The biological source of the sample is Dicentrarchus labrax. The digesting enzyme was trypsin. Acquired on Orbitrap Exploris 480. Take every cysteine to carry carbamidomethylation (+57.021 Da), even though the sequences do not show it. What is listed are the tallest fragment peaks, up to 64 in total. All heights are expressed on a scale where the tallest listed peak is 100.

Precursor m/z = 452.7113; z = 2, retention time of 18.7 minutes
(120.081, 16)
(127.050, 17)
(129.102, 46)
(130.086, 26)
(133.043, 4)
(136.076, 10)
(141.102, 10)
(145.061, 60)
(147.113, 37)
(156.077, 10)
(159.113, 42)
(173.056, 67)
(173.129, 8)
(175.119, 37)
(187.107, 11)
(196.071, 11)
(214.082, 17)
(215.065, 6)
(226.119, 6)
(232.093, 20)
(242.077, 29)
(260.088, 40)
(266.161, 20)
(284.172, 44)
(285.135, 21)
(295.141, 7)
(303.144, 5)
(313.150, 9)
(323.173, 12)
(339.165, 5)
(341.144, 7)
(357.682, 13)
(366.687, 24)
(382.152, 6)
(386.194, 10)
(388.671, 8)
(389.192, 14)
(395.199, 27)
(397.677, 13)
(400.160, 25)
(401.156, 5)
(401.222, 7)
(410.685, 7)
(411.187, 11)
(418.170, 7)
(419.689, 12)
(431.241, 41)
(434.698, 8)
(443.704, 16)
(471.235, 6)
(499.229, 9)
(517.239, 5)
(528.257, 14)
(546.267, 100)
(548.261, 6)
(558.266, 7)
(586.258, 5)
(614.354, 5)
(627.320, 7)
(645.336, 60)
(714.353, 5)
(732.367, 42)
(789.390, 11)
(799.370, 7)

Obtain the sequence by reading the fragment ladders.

The precursor m/z of 452.7113 at charge 2+ translates to a neutral mass of 903.408 Da.

From a start of water plus a proton (19.018), the y ions read from the C-terminal end:
y1 147.113: +128.095 = K
y2 284.172: +137.059 = H
y3 431.241: +147.069 = F
y4 546.267: +115.026 = D
y5 645.336: +99.069 = V
y6 732.367: +87.031 = S
y7 789.390: +57.023 = G
Between the last y ion and the whole peptide (MH+): 115.03 = D

b ladder, starting at 1.007 for a proton, read from the N-terminus:
b2 173.056: +172.049 = a gap that could be D + G
b3 260.088: +87.032 = S

The peptide that matches is DGSVDFHK, with a calculated mass of 903.409 Da.

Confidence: 0.99
Annotation: 546.27 (y4+) | 173.06 (b2+) | 645.34 (y5+) | 145.06 (a2+) | 129.10 (y1-H2O+) | 284.17 (y2+) | 159.11 (internal-SV-CO) | 732.37 (y6+) | 431.24 (y3+) | 260.09 (b3+) | 147.11 (y1+) | 242.08 (b3-H2O+) | 395.20 (y7++) | 130.09 (y1-NH3+) | 400.16 (internal-DFH) | 366.69 (y6++) | 285.14 (internal-FH) | 232.09 (a3+) | 266.16 (y2-H2O+) | 120.08 (imm. F) | 443.70 (parent-H2O++) | 528.26 (y4-H2O+) | 357.68 (y6-H2O++) | 323.17 (y5++) | 187.11 (internal-SV) | 789.39 (y7+) | 386.19 (y7-H2O++) | 499.23 (internal-VDFH) | 627.32 (y5-H2O+) | 341.14 (b4-H2O+) | 714.35 (y6-H2O+)